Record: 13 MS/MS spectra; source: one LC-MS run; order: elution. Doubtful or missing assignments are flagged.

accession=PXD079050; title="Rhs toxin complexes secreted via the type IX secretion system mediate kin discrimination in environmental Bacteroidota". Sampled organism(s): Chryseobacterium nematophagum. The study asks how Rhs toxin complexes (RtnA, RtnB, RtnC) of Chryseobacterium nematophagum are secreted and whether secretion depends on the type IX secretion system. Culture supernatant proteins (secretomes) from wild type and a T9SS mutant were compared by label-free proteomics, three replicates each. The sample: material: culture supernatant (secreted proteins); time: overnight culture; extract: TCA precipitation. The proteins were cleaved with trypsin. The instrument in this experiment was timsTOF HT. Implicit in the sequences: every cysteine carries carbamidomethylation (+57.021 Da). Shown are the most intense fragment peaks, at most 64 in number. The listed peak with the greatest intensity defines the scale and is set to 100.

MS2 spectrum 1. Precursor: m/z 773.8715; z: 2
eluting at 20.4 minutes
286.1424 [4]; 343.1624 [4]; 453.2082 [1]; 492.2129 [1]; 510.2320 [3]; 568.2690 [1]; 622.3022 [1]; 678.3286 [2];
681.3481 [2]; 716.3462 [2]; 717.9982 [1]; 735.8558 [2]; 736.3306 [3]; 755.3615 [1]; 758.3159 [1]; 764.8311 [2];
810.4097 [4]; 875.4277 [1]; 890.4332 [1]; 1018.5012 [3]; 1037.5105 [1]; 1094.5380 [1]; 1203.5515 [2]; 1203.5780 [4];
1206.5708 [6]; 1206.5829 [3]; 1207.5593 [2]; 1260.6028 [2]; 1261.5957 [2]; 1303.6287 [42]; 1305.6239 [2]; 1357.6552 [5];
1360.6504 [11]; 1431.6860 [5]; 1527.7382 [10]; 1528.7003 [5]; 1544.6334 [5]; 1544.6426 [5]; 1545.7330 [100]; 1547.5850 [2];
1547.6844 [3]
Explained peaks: b3 at 286.1424, y11-H2O^2 at 622.3022, y13^2 at 716.3462, y11 at 1261.5957, y13 at 1431.6860
Suggested sequence: DLGYDISSSYGKNK
Assignment confidence: 60%
Other candidates: anything else (40%)

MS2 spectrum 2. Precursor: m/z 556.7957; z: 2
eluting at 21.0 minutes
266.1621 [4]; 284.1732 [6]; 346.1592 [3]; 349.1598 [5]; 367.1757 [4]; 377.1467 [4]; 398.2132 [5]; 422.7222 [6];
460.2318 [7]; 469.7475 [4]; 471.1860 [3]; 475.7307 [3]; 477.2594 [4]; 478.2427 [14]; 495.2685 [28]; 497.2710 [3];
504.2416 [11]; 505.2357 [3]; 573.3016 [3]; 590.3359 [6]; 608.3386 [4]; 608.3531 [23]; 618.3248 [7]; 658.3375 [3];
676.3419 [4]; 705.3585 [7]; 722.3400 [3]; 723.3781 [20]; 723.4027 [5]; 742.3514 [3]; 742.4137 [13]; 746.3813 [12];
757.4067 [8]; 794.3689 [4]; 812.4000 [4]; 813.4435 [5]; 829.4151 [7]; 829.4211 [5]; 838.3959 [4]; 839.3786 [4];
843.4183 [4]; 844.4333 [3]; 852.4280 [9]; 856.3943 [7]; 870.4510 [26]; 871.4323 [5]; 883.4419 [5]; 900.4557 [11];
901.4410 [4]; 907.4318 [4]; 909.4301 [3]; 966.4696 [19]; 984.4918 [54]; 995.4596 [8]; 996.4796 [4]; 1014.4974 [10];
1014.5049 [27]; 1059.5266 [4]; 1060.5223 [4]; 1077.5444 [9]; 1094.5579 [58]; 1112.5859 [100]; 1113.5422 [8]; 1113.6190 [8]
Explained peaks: y2-H2O at 266.1621, y2 at 284.1732, int(PNH) at 349.1598, int(NFD) at 377.1467, y3 at 398.2132, y4-H2O at 477.2594, y4-NH3 at 478.2427, y4 at 495.2685, b4 at 505.2357, y5 at 608.3531, b5 at 618.3248, y6 at 723.3781, b7-NH3 at 812.4000, b7 at 829.4211, y7-H2O at 852.4280, y7 at 870.4510, b8 at 966.4696, y8 at 984.4918, precursor at 1112.5859
Suggested sequence: KNFDLPNHK
Assignment confidence: 99%
Other candidates: nothing close
Formula: C50H77N15O14 | Precursor error: -0.5 ppm | Matched intensity: 51%

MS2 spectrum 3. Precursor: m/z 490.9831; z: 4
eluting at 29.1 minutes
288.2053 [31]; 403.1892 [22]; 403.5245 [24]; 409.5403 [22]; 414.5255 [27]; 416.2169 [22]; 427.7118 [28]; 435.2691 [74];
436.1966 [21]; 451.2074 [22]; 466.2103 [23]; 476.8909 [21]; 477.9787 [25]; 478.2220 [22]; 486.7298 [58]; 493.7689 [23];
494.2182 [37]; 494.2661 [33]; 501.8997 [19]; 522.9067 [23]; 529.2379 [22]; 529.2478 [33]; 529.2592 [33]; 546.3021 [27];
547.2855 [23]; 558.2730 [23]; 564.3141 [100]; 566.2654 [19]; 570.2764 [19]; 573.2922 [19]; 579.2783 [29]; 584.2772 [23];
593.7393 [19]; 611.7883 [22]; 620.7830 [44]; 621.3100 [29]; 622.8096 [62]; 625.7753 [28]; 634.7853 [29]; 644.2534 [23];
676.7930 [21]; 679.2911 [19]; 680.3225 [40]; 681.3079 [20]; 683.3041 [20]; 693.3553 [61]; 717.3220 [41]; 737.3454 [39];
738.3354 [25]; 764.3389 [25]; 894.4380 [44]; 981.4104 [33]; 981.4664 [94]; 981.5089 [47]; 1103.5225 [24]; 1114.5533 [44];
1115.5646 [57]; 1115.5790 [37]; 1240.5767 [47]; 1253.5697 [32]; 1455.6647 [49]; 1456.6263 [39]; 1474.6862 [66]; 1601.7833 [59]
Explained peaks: y2 at 288.2053, y3 at 435.2691, precursor-NH3^4 at 486.7298, y7^2 at 493.7689, y4-H2O at 546.3021, y4-NH3 at 547.2855, y8^2 at 558.2730, y4 at 564.3141, b9^2 at 566.2654, b5-H2O at 584.2772, y9^2 at 622.8096, b10-H2O^2 at 625.7753, b10^2 at 634.7853, y10^2 at 680.3225, y5 at 693.3553, b6 at 717.3220, y11^2 at 737.3454, y8 at 1115.5646, y11-H2O at 1455.6647, y11-NH3 at 1456.6263, y12 at 1601.7833
Suggested sequence: (-17.03)-QFTKNDEERHEEFIR
Assignment confidence: 99%
Other candidates: nothing close
Formula: C85H125N25O29 | Precursor error: -2.1 ppm | Matched intensity: 41% | Protein's organism: Chryseobacterium nematophagum

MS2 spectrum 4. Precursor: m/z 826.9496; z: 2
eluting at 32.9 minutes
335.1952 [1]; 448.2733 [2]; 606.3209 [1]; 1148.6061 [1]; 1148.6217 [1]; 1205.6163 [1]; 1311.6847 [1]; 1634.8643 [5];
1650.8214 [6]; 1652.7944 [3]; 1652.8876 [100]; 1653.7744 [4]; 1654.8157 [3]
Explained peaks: y3 at 335.1952, y4 at 448.2733, b6 at 606.3209, y11 at 1148.6217, b12 at 1205.6163, y12 at 1311.6847, precursor at 1652.8876
Suggested sequence: KAAAYTNTDLGVLSTK
Assignment confidence: 90%
Other candidates: nothing close
Formula: C72H121N19O25 | Precursor error: +4.0 ppm | Matched intensity: 83% | Protein's organism: Chryseobacterium nematophagum

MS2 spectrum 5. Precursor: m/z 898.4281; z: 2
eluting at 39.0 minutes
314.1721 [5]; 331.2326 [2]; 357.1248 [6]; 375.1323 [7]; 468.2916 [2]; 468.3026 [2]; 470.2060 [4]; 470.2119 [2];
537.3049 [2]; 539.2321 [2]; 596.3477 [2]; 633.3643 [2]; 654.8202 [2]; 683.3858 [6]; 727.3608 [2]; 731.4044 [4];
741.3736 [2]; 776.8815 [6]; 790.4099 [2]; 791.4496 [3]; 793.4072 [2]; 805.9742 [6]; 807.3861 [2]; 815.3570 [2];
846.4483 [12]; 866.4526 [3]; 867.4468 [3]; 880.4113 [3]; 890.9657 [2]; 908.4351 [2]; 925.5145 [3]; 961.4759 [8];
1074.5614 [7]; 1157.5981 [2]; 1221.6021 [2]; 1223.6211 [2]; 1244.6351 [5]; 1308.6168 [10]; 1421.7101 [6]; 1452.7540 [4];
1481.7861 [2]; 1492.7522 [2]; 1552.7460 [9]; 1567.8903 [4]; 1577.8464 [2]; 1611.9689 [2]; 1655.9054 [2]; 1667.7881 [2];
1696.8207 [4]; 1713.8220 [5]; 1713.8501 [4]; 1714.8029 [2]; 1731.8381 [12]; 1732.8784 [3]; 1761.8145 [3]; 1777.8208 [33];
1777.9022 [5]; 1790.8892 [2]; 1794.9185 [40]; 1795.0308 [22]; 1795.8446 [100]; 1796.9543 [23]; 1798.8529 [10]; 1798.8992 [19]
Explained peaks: y3 at 331.2326, b3-H2O at 357.1248, b3 at 375.1323, y4 at 468.2916, b4-H2O at 470.2060, y5 at 596.3477, y11^2 at 654.8202, y6 at 683.3858, y13^2 at 776.8815, y7 at 846.4483, y8 at 961.4759, y9 at 1074.5614, y10-CH4SO at 1157.5981, y10 at 1221.6021, y11-CH4SO at 1244.6351, y11 at 1308.6168, y12 at 1421.7101, y13 at 1552.7460, precursor at 1795.8446
Suggested sequence: ENMLSM(+15.99)LDYSQHIAK
Assignment confidence: 99%
Other candidates: nothing close
Formula: C76H122N20O26S2 | Precursor error: +7.6 ppm | Matched intensity: 43% | Protein's organism: Chryseobacterium nematophagum

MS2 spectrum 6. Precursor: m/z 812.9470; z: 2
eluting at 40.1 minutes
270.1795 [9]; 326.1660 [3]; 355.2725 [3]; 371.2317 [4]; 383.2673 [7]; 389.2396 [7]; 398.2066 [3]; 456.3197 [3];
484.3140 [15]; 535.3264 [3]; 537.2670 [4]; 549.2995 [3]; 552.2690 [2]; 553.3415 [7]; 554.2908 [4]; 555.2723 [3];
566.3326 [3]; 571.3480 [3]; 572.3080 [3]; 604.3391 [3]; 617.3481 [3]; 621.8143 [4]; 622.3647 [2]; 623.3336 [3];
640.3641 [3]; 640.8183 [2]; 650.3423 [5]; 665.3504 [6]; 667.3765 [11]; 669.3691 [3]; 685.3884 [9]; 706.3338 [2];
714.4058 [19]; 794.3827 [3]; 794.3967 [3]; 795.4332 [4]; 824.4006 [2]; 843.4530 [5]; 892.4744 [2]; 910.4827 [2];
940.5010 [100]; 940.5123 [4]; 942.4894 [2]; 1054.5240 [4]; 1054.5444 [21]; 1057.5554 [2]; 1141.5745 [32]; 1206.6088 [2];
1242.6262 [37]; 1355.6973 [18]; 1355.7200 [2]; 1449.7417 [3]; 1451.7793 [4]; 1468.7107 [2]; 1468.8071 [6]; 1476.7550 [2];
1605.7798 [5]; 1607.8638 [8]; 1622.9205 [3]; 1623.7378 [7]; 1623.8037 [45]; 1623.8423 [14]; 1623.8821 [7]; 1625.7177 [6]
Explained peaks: b3 at 270.1795, a4 at 355.2725, y3-H2O at 371.2317, b4 at 383.2673, y3 at 389.2396, a5 at 456.3197, b5 at 484.3140, int(PEPEV) at 552.2690, b6-H2O at 553.3415, b6 at 571.3480, y5 at 617.3481, y11^2 at 621.8143, int(PEPEVL) at 665.3504, b7-H2O at 667.3765, b7 at 685.3884, y6 at 714.4058, y7 at 843.4530, y8 at 940.5010, y9 at 1054.5444, y10 at 1141.5745, y11 at 1242.6262, y12 at 1355.6973, y13-NH3 at 1451.7793, y13 at 1468.8071
Suggested sequence: GVIITSNPEPEVLEK
Assignment confidence: 99%
Other candidates: nothing close
Formula: C72H121N17O25 | Precursor error: +4.6 ppm | Matched intensity: 64% | Protein's organism: Chryseobacterium nematophagum

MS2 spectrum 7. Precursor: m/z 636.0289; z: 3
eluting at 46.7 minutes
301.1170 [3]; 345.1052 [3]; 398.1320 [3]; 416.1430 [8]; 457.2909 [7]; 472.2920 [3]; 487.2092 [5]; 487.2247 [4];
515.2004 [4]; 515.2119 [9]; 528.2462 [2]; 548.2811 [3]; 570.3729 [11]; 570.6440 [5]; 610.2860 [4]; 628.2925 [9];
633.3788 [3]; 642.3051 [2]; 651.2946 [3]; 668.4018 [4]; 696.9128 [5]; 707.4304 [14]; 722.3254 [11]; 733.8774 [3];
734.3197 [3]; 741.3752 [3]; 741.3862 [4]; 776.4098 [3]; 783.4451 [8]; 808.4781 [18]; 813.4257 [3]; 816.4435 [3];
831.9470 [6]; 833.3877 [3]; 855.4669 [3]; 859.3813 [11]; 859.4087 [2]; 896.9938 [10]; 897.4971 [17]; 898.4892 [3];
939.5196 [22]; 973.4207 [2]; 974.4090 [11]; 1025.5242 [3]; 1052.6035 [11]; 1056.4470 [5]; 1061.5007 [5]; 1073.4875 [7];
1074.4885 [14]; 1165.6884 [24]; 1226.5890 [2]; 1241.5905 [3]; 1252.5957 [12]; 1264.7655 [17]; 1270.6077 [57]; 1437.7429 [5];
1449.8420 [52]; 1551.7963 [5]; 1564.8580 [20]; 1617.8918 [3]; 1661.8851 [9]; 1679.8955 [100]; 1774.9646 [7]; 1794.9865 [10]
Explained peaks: int(DGGA) at 301.1170, int(DDGG) at 345.1052, y4 at 457.2909, y5 at 570.3729, b7 at 642.3051, y12^2 at 668.4018, y13^2 at 696.9128, y6 at 707.4304, b8 at 741.3752, y7 at 808.4781, b16^2 at 831.9470, y17^2 at 896.9938, y17^2+i at 897.4971, y8 at 939.5196, y9 at 1052.6035, y10 at 1165.6884, y11 at 1264.7655, y14 at 1449.8420, y15 at 1564.8580, y16-H2O at 1661.8851, y16 at 1679.8955, y17-H2O at 1774.9646
Suggested sequence: ILDDGGAVILMTHLGRPK
Assignment confidence: 99%
Other candidates: nothing close
Formula: C84H144N24O24S | Precursor error: +7.5 ppm | Matched intensity: 57% | Protein's organism: Chryseobacterium nematophagum

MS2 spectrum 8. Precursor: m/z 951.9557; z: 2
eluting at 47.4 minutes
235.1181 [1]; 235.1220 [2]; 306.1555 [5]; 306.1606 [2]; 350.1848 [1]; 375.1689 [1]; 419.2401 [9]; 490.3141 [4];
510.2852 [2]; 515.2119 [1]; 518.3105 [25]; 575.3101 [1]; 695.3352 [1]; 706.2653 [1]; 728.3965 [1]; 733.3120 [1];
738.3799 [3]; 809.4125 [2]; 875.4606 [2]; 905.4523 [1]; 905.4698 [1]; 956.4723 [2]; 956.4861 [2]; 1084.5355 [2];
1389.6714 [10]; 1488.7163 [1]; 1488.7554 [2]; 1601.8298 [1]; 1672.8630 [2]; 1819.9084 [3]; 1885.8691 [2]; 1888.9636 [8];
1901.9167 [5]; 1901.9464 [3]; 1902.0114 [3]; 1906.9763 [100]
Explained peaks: b3 at 375.1689, y5 at 575.3101, b6 at 706.2653, y6 at 738.3799, y7 at 809.4125, y8 at 956.4861, y9 at 1084.5355
Suggested sequence: M(+15.99)NIDTDLQFAYTEGIR
Assignment confidence: 90%
Other candidates: nothing close
Formula: C82H127N21O29S | Precursor error: +7.3 ppm | Matched intensity: 5%

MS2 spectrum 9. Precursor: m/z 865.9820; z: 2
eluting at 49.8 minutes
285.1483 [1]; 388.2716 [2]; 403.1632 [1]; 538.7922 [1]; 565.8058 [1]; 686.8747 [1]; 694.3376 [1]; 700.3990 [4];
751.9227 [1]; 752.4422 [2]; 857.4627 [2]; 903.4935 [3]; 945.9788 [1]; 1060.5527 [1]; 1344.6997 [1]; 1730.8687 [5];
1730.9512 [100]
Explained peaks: y9^2 at 538.7922, b10^2 at 565.8058, y12-NH3^2 at 686.8747, y13^2 at 751.9227, precursor-NH3^2 at 857.4627, b12 at 1344.6997, precursor at 1730.9512
Suggested sequence: VELALEGDRFVDLVR
Assignment confidence: 90%
Other candidates: nothing close
Formula: C77H127N21O24 | Precursor error: +7.6 ppm | Matched intensity: 84% | Protein's organism: Chryseobacterium nematophagum

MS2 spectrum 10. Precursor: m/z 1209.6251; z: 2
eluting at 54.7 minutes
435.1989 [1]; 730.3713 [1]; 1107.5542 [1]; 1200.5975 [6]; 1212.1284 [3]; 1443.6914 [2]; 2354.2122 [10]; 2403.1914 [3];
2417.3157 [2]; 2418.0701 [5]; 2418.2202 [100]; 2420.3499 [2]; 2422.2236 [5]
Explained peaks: b4 at 435.1989, b7-H2O at 730.3713, precursor-H2O^2 at 1200.5975, y11 at 1443.6914, precursor at 2418.2202
Suggested sequence: TSM(+15.99)VLLSLNTLQEFEEYKEK
Assignment confidence: 60%
Other candidates: anything else (40%)

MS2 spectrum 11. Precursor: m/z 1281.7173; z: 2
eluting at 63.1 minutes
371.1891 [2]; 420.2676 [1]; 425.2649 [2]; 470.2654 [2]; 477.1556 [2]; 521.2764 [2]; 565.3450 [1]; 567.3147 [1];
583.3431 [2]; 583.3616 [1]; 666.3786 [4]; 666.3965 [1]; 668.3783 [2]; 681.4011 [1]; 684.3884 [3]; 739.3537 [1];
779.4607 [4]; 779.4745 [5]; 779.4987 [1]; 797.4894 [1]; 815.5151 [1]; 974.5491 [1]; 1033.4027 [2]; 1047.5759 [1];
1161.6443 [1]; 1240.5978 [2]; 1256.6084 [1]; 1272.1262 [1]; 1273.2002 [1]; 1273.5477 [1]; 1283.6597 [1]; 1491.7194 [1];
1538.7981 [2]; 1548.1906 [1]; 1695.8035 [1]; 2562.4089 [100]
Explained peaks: b3 at 371.1891, b4 at 470.2654, b5-H2O at 565.3450, b5 at 583.3431, b6-H2O at 666.3786, b6 at 684.3884, b7-H2O at 779.4607, b7 at 797.4894, precursor-NH3^2 at 1273.2002, precursor at 2562.4089
Suggested sequence: EIQVLTLPQLTSFYDSEIKPLK
Assignment confidence: 60%
Other candidates: anything else (40%)

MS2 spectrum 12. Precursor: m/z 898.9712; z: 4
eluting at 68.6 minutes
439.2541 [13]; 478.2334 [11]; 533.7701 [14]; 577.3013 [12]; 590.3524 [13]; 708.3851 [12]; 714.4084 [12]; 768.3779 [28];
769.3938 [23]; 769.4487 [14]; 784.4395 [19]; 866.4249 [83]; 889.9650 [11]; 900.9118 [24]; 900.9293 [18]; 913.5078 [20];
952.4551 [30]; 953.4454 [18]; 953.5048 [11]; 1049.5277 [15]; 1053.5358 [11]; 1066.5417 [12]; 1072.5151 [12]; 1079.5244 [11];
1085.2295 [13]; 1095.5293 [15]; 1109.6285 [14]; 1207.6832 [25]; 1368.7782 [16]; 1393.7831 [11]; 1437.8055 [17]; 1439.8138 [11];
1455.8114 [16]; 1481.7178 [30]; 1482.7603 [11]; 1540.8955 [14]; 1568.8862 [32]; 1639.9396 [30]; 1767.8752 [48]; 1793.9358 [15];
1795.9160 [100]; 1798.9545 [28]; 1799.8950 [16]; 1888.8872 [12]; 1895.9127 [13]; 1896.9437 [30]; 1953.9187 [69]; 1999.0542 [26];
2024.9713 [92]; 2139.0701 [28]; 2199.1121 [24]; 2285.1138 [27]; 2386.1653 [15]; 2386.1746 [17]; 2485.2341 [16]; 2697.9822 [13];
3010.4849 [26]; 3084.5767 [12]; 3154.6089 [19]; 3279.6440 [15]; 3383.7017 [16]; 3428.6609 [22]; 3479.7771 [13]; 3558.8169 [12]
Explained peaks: b4 at 439.2541, y10^2 at 533.7701, b7 at 768.3779, y8 at 866.4249, b17^2 at 913.5078, y9 at 953.4454, y10-NH3 at 1049.5277, y10 at 1066.5417, y31^3 at 1085.2295, b11 at 1207.6832, b13-H2O at 1437.8055, b13 at 1455.8114, a14 at 1540.8955, b14 at 1568.8862, b15 at 1639.9396, y17 at 1767.8752, y19 at 1953.9187, y20 at 2024.9713, y22 at 2285.1138, y23 at 2386.1653, y24 at 2485.2341, y30 at 3154.6089, y33 at 3479.7771
Suggested sequence: LPEVAEEIKVVTFIAGEGDISTDLLSPGNQAHSR
Assignment confidence: 90%
Other candidates: nothing close
Formula: C157H254N42O54 | Precursor error: +3.8 ppm | Matched intensity: 45% | Protein's organism: Chryseobacterium nematophagum

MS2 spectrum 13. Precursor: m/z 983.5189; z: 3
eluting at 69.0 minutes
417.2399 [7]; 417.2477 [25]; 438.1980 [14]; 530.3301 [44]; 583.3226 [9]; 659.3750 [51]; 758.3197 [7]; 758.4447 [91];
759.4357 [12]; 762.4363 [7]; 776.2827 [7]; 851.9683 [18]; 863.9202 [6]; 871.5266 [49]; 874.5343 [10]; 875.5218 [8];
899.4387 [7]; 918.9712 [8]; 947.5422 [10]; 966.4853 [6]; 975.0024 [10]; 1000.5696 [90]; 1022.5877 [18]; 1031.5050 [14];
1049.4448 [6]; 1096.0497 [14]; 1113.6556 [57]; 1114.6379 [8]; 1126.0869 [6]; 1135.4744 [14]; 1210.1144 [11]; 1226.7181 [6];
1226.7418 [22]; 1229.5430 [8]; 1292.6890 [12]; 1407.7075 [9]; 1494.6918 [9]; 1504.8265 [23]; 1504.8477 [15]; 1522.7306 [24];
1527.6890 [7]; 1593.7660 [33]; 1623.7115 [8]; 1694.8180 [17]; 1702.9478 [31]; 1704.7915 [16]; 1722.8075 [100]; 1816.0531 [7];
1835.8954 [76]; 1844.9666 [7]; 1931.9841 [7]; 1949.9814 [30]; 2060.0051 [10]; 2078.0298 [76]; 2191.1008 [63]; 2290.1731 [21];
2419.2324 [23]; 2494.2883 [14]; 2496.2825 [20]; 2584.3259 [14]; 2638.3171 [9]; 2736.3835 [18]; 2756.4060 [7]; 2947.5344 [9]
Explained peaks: y3 at 417.2477, y4 at 530.3301, y5 at 659.3750, y6 at 758.4447, y7 at 871.5266, b8 at 947.5422, b17-NH3^2 at 966.4853, b17^2 at 975.0024, y8 at 1000.5696, b19^2 at 1096.0497, y9 at 1113.6556, b21^2 at 1210.1144, y10 at 1226.7418, b11 at 1292.6890, b12 at 1407.7075, b13 at 1522.7306, b14 at 1593.7660, a15 at 1694.8180, b15-H2O at 1704.7915, b15 at 1722.8075, b16 at 1835.8954, b18-H2O at 2060.0051, b18 at 2078.0298, b19 at 2191.1008, b20 at 2290.1731, b21 at 2419.2324, y23 at 2736.3835, b24-H2O at 2756.4060
Suggested sequence: IVVFM(+15.99)NKVDMVDDAELLELVELELR
Assignment confidence: 90%
Other candidates: IVVFMNKVDM(+15.99)VDDAELLELVELELR (5%)
Positional isomers that this scan does not fully resolve.
Formula: C131H218N30O42S2 | Precursor error: +2.1 ppm | Matched intensity: 71% | Protein's organism: Chryseobacterium nematophagum